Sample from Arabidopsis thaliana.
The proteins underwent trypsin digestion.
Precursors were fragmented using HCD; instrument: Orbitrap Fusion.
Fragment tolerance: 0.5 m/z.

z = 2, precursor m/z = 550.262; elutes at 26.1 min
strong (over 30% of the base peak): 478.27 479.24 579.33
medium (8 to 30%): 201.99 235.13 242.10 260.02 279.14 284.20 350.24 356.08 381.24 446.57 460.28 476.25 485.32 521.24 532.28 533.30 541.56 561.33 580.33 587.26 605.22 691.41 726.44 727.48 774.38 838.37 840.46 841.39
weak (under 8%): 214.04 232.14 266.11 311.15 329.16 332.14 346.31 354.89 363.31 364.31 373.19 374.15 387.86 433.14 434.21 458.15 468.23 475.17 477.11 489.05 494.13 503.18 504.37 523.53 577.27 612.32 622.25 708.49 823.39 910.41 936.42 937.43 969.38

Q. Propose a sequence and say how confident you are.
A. DGSNFTPPHK, almost certain, 99%

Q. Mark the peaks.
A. 284.20: y2, 381.24: y3, 478.27: y4, 579.33: y5, 726.44: y6, 840.46: y7, 260.02: b3, 374.15: b4, 521.24: b5, 622.25: b6, 266.11: y2-H2O, 363.31: y3-H2O, 460.28: y4-H2O, 561.33: y5-H2O, 708.49: y6-H2O, 823.39: y7-NH3, 910.41: y8-NH3, 242.10: b3-H2O, 356.08: b4-H2O, 503.18: b5-H2O, 605.22: b6-NH3, 936.42: b9-NH3, 232.14: a3, 541.56: parent-H2O++, 479.24: y4 isotope, 580.33: y5 isotope, 841.39: y7 isotope

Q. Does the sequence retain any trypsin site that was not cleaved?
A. It has none.

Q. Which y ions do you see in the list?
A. y2, y3, y4, y5, y6 and y7.